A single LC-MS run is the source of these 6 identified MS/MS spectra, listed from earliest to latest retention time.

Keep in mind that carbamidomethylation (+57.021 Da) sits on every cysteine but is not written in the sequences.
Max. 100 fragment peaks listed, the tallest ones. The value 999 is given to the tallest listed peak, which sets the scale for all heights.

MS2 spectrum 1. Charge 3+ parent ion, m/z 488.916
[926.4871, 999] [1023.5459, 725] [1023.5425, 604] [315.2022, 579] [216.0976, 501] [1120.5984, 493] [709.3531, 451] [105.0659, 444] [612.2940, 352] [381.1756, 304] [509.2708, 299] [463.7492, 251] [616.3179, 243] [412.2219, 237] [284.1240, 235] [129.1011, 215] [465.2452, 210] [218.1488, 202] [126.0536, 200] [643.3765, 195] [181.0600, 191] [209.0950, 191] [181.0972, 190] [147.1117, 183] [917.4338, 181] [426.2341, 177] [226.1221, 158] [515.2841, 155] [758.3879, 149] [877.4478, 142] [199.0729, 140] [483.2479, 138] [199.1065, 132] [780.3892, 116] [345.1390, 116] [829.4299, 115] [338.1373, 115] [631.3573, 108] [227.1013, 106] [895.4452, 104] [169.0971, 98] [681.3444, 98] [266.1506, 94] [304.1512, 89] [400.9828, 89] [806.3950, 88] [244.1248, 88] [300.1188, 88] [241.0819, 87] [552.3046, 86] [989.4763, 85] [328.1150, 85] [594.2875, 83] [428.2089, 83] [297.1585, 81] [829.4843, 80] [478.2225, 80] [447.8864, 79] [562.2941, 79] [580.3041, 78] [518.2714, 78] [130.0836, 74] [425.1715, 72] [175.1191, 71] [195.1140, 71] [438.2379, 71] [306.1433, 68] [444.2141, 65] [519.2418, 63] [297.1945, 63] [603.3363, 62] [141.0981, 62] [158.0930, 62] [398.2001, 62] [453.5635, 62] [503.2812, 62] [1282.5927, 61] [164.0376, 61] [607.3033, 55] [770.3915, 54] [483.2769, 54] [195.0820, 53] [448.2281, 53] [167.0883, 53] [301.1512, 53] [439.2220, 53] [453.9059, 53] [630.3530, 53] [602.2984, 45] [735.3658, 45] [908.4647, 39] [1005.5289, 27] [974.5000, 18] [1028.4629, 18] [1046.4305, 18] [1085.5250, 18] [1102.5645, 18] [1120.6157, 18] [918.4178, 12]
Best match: SQEPPPADKAEPAK (99%)
Peaks accounted for: y1-18 = 129.1011 | y1 = 147.1117 | b2-17 = 199.0729 | b2 = 216.0976 | y2 = 218.1488 | internal-PPA = 266.1506 | internal-PAD = 284.1240 | y3 = 315.2022 | b3-17 = 328.1150 | b3 = 345.1390 | internal-PPAD = 381.1756 | y4-18 = 426.2341 | y9^2+ = 463.7492 | internal-PPADK = 509.2708 | y5 = 515.2841 | internal-PPADKA = 580.3041 | internal-PADKAE = 612.2940 | y12-18^2+ = 616.3179 | y6 = 643.3765 | y8 = 829.4299 | y9 = 926.4871 | y10-18 = 1005.5289 | y10 = 1023.5459 | y11 = 1120.5984

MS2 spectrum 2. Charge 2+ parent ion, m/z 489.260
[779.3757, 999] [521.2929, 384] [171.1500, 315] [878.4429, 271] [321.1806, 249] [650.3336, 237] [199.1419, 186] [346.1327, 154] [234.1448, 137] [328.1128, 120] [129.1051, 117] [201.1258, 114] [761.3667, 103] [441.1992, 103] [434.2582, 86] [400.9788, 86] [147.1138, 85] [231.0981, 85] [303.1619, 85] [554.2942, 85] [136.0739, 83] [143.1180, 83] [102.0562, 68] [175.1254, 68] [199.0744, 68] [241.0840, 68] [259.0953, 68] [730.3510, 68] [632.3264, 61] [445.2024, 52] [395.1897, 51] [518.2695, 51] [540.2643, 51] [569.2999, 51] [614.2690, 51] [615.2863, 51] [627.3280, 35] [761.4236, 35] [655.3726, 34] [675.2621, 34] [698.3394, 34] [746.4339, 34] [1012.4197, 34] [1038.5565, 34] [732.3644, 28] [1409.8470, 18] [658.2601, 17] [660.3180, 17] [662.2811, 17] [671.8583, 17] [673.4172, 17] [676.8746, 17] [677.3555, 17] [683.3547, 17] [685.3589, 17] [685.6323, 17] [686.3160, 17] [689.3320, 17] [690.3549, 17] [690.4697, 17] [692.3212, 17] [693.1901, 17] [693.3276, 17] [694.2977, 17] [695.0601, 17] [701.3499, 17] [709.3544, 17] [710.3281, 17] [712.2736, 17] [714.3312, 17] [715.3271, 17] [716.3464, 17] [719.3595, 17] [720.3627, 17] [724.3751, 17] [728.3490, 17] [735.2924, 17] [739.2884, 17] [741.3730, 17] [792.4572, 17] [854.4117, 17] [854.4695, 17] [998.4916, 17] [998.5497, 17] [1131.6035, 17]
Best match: VVEESISSK (99%)
Peaks accounted for: immonium E = 102.0562 | y1 = 147.1138 | a2 = 171.1500 | b2 = 199.1419 | y2 = 234.1448 | y3-18 = 303.1619 | y3 = 321.1806 | y4 = 434.2582 | y5 = 521.2929 | y6-18 = 632.3264 | y6 = 650.3336 | y7-18 = 761.3667 | y7 = 779.3757 | y8 = 878.4429

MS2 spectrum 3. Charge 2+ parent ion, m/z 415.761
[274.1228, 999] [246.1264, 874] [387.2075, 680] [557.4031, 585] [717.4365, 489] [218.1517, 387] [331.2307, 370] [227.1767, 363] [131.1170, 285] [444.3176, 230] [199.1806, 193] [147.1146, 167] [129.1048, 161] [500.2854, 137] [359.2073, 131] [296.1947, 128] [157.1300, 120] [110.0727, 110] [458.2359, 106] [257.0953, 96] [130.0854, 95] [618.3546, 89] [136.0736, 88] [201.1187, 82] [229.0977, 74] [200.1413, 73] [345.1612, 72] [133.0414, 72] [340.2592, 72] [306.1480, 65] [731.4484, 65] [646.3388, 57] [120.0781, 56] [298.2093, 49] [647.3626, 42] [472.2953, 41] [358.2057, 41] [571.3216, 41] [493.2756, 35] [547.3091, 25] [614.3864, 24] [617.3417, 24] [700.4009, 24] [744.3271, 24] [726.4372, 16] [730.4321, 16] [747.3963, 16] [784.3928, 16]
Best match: LCLIIAK (99%)
Peaks accounted for: y1-17 = 130.0854 | y1 = 147.1146 | internal-LI-28 = 199.1806 | y2-18 = 200.1413 | y2 = 218.1517 | internal-LI = 227.1767 | a2 = 246.1264 | b2 = 274.1228 | y3 = 331.2307 | internal-LII = 340.2592 | a3 = 359.2073 | b3 = 387.2075 | y4 = 444.3176 | a4 = 472.2953 | b4 = 500.2854 | y5 = 557.4031 | y6-17 = 700.4009 | y6 = 717.4365

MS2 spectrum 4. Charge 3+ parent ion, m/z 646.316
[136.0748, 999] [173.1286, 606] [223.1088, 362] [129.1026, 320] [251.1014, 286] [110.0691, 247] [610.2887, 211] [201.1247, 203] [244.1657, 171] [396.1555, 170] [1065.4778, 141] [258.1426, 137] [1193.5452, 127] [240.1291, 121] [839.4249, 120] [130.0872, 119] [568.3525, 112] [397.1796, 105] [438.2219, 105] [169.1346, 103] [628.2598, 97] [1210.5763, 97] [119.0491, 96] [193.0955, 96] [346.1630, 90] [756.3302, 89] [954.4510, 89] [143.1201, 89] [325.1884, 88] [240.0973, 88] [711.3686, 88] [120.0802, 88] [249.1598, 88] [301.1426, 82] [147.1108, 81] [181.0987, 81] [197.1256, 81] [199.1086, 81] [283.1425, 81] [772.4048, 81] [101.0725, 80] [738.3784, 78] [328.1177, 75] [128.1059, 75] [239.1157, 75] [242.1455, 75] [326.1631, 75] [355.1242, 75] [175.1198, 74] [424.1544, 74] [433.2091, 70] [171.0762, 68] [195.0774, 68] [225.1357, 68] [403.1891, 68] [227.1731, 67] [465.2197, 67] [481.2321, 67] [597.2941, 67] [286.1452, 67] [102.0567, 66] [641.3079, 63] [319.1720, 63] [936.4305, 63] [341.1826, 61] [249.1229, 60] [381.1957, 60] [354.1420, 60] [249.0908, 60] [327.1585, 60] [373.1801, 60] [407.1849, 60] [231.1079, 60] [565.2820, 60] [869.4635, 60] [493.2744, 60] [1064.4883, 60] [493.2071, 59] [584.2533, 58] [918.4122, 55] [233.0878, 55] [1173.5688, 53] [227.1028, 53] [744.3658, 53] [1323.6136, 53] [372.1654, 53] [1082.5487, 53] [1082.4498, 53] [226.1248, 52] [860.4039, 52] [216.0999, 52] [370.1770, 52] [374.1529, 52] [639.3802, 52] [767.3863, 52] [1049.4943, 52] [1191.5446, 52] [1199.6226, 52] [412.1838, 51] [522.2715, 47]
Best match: SLYSYIQQDTKGDYQK (90%)
Peaks accounted for: immonium Q = 101.0725 | y1-18 = 129.1026 | y1-17 = 130.0872 | immonium Y = 136.0748 | y1 = 147.1108 | a2 = 173.1286 | b2 = 201.1247 | y2-17 = 258.1426 | b4-18 = 433.2091 | y5 = 610.2887 | y6 = 738.3784 | y7 = 839.4249 | y14-17^2+ = 860.4039 | y8-18 = 936.4305 | y8 = 954.4510 | y9-18 = 1064.4883 | y9-17 = 1065.4778 | y10-17 = 1193.5452 | y10 = 1210.5763

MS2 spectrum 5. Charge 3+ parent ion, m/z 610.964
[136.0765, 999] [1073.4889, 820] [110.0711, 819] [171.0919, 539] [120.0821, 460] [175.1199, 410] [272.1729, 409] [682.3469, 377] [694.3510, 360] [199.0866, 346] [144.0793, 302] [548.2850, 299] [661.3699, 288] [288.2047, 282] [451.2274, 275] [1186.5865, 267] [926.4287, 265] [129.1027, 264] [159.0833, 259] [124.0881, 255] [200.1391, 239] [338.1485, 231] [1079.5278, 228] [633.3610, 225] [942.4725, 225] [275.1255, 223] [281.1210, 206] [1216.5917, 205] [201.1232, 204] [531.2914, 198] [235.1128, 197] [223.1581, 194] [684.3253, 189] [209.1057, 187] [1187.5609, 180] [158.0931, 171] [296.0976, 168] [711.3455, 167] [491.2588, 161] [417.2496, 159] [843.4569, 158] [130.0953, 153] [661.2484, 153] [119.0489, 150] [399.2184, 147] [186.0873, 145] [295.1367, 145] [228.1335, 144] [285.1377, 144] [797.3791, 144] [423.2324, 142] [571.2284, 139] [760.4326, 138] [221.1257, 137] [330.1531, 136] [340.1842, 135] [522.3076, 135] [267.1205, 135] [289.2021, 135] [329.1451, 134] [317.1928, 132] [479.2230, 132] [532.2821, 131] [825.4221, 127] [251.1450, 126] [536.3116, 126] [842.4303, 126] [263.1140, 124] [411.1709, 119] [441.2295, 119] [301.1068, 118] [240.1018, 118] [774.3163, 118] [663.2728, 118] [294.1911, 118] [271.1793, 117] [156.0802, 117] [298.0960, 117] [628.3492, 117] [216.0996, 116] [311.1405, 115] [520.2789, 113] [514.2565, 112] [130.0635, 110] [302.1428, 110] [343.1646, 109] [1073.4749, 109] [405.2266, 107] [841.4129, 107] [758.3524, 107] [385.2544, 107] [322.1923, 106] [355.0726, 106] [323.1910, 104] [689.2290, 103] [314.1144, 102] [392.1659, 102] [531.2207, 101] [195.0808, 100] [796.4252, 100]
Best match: ASSTANLIFEDCHIPR (99%)
Peaks accounted for: immonium H = 110.0711 | immonium F = 120.0821 | y1-17 = 158.0931 | y1 = 175.1199 | y2 = 272.1729 | b4-18 = 329.1451 | y3 = 385.2544 | y4 = 522.3076 | y5 = 682.3469 | y6 = 797.3791 | y7 = 926.4287 | y8 = 1073.4889 | y9 = 1186.5865

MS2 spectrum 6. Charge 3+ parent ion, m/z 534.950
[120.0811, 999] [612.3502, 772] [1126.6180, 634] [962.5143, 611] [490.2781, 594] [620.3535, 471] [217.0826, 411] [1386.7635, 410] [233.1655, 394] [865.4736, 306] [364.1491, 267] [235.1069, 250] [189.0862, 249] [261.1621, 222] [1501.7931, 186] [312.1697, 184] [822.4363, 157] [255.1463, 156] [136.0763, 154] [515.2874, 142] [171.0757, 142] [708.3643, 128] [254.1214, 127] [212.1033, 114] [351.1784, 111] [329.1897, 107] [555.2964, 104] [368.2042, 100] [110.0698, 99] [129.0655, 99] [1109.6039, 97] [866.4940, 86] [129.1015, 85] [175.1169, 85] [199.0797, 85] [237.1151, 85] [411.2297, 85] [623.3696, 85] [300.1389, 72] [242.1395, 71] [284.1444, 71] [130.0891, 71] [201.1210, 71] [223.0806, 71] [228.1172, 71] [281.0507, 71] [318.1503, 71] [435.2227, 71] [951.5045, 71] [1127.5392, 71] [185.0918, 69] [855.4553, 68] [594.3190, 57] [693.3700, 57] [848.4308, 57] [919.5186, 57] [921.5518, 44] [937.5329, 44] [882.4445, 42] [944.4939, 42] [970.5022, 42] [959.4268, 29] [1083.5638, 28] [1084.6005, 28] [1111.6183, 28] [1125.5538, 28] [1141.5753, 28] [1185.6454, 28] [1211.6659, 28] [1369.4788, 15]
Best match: TDFLFPNRPSVGPR (99%)
Peaks accounted for: immonium F = 120.0811 | y1 = 175.1169 | internal-PS = 185.0918 | a2 = 189.0862 | internal-PN = 212.1033 | b2 = 217.0826 | internal-FL-28 = 233.1655 | y2-17 = 255.1463 | internal-FL = 261.1621 | y3-17 = 312.1697 | y3 = 329.1897 | b3 = 364.1491 | internal-PNR = 368.2042 | y4-17 = 411.2297 | y9^2+ = 490.2781 | y5 = 515.2874 | y10-17^2+ = 555.2964 | y6 = 612.3502 | y11^2+ = 620.3535 | y8-17 = 865.4736 | y9-17 = 962.5143 | y10-17 = 1109.6039 | y10 = 1126.6180 | y12 = 1386.7635 | y13 = 1501.7931

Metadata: Species of origin: Oryctolagus cuniculus cuniculus. Proteolytic enzyme: trypsin. The spectra were recorded on TripleTOF 5600.